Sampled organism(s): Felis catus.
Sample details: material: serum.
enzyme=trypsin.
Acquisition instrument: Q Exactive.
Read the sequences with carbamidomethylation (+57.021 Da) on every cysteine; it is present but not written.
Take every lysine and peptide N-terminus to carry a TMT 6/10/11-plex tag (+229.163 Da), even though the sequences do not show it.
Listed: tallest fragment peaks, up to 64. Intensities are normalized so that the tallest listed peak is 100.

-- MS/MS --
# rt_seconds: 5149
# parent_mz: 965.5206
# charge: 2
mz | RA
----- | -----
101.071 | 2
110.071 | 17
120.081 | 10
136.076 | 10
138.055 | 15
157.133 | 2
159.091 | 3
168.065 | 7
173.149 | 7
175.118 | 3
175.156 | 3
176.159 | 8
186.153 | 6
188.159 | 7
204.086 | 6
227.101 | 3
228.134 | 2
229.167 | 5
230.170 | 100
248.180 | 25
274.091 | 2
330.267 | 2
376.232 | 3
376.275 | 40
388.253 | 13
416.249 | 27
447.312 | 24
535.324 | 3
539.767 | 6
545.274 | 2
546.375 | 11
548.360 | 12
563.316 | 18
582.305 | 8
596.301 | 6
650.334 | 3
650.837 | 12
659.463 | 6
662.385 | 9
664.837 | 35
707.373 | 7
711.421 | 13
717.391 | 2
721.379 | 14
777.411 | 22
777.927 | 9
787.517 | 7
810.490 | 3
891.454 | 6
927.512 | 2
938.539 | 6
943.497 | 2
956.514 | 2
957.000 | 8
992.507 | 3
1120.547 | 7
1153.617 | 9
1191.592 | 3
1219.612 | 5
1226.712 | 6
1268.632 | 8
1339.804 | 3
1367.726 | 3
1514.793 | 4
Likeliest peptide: WFVDNTQVYTAK
Posterior probability: 99%
Mods: only the fixed ones
Molecular formula: C85[13C]8H138N18[15N]2O24
Precursor error: -7.0 ppm
Share of listed intensity explained: 54%
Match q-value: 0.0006
Observed mass: 1929.027 Da
Residues whose order the peaks leave open: none
Peaks accounted for: cleaved tag 230.170, y_1 376.275, b_1 416.249, y_2 447.312, b_4 777.411, b_2 563.316, y_4 711.421, a_1 388.253, y_3 548.360, Y immonium 136.076, F immonium 120.081, b_3 662.385, b_7 1120.547, b_5 891.454, y_6 938.539, y_11 1514.793, y_10 1367.726, b_6 992.507, a_2 535.324, y_5 810.490, W immonium 159.091, precursor-H2O++ 956.514, Q immonium 101.071